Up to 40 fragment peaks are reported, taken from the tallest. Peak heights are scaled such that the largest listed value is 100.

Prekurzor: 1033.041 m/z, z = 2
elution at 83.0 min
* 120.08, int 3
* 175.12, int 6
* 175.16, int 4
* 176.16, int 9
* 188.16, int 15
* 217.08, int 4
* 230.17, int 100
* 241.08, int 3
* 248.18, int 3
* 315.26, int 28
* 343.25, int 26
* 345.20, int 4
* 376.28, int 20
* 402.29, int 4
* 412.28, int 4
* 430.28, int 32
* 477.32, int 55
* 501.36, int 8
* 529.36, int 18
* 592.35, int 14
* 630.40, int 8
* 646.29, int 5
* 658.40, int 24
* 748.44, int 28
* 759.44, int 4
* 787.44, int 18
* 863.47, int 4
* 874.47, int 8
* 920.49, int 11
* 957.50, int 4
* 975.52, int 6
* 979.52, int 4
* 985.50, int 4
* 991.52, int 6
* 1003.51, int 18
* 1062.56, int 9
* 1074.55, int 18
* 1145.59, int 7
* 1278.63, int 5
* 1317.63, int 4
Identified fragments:
376.28  y1 +K[+229.1629]
477.32  y2 +T
592.35  y3 +D
748.44  y5 +GV
863.47  y6 +D
920.49  y7 +G
991.52  y8 +A
1062.56  y9 +A
1278.63  y11 +SE
343.25  b1 +[+229.1629]-L
430.28  b2 +S
529.36  b3 +V
658.40  b4 +E
787.44  b5 +E
874.47  b6 +S
1003.51  b7 +E
1074.55  b8 +A
1145.59  b9 +A
1317.63  b11 +GD
412.28  b2-H2O
985.50  b7-H2O
315.26  a1
402.29  a2
501.36  a3
630.40  a4
759.44  a5
975.52  a7
217.08  internal-ES
230.17  whole tag
First choice: [+229.1629]-LSVEESEAAGDGVDTK[+229.1629], 99%
PTMs: a TMT 6/10/11-plex tag on the N-terminus and a TMT 6/10/11-plex tag on K16
Explained intensity: 89%
Protein match: Nuclear autoantigenic sperm protein (NASP, P49321)
Residues: 427-442
Organism: Homo sapiens
Measured neutral mass: 2064.067 Da
Stretches of unproven order: G12-V13

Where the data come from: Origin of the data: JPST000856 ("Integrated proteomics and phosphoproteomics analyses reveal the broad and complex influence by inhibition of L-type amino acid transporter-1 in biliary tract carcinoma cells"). Source species: Homo sapiens. Sample conditions: strain: KKU-100; material: biliary tract cancer cells; extract: whole proteome. The proteins underwent trypsin digestion. Instrument: Q Exactive.